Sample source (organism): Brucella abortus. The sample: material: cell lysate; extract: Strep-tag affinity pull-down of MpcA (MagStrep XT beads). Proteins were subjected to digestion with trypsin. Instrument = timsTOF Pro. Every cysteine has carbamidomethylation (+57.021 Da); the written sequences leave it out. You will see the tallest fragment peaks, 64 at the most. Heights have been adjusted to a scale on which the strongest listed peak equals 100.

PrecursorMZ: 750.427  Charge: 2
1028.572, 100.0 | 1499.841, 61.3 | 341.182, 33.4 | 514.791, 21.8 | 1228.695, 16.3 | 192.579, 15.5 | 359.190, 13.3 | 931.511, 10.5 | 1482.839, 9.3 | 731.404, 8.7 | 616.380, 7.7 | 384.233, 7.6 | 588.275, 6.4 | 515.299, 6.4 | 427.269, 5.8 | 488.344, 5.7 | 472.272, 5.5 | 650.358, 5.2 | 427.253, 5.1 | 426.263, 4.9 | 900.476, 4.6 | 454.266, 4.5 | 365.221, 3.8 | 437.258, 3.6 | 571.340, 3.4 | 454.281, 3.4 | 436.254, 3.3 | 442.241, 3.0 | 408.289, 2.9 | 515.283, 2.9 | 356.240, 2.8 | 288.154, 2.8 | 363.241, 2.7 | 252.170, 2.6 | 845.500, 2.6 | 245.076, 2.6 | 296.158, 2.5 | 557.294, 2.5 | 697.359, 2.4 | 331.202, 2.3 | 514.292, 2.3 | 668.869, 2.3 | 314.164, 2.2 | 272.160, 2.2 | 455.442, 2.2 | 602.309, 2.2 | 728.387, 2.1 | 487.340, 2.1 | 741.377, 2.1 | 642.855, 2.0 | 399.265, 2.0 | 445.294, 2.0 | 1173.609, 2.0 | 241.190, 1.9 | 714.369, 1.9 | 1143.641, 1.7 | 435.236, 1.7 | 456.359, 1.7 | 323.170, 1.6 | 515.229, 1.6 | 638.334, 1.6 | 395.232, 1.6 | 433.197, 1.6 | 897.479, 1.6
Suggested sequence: SLASLPSLDELRAK (confident)
Modifications: none
Molecular formula: C65H114N18O22
Monoisotopic mass: 1498.8355 Da
Matched intensity: 67%
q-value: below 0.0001
Protein: Large ribosomal subunit protein uL10 (rplJ, P41107)
Species: Brucella abortus
Residues whose order the peaks leave open: S1-L2, S7-L8, L11-K14
Fragment assignments: 245.076: internal-DE; 272.160: b3; 341.182: b4-H2O; 356.240: y3-H2O; 359.190: b4; 454.266: b5-H2O; 472.272: b5; 487.340: y4; 514.791: y9++; 571.340: y10++; 616.380: y5; 650.358: y12++; 668.869: b13-NH3++; 714.369: y6-NH3; 731.404: y6; 931.511: y8; 1028.572: y9; 1228.695: y11; 1499.841: parent